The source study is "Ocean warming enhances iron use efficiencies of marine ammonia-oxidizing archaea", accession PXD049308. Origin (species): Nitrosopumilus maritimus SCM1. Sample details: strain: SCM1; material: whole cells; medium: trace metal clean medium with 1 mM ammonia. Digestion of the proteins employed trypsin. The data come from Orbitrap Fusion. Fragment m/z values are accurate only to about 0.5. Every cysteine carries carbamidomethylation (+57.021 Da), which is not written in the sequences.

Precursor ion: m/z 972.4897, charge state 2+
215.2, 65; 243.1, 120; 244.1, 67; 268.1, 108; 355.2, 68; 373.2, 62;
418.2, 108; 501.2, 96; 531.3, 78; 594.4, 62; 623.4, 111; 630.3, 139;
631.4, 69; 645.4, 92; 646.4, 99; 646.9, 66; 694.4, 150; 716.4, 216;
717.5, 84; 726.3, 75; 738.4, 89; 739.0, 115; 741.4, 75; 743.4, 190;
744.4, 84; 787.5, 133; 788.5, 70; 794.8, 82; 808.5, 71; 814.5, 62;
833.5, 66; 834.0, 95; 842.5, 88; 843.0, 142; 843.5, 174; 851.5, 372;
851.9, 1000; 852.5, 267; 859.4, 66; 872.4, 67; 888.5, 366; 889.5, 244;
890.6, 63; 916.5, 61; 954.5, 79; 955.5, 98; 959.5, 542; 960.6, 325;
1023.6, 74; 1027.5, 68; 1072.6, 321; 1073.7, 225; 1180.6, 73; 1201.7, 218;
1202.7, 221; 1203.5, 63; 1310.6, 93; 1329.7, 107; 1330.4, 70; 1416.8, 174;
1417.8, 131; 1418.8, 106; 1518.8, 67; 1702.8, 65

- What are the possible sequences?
  1) LEPSTSQEIATAANLNER (99%)

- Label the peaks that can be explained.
  y3+ (418.2), y4+ (531.3), y5+ (645.4), y6+ (716.4), y7+ (787.5), y8+ (888.5), y9+ (959.5), y10+ (1072.6), y11+ (1201.7), y12+ (1329.7), y13+ (1416.8), y16++ (851.9), b2+ (243.1), b7+ (743.4), b8+ (872.4), y16-H2O++ (842.5), b7-NH3+ (726.3), a2+ (215.2), y6+ M+1 (717.5), b7+ M+1 (744.4), y7+ M+1 (788.5), y8+ M+1 (889.5), y9+ M+1 (960.6), y10+ M+1 (1073.7), y13+ M+1 (1417.8)

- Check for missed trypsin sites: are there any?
  The peptide contains none.

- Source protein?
  Methyltransferase type 11 (Nmar_1457, A9A3U1), residues 36 to 53.

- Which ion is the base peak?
  m/z 851.9 is assigned as y16++, that is, the last 16 residues (PSTSQEIATAANLNER), charge 2+.

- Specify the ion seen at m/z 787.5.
  It is y7+ at m/z 787.5: the last 7 residues (AANLNER), charge 1+.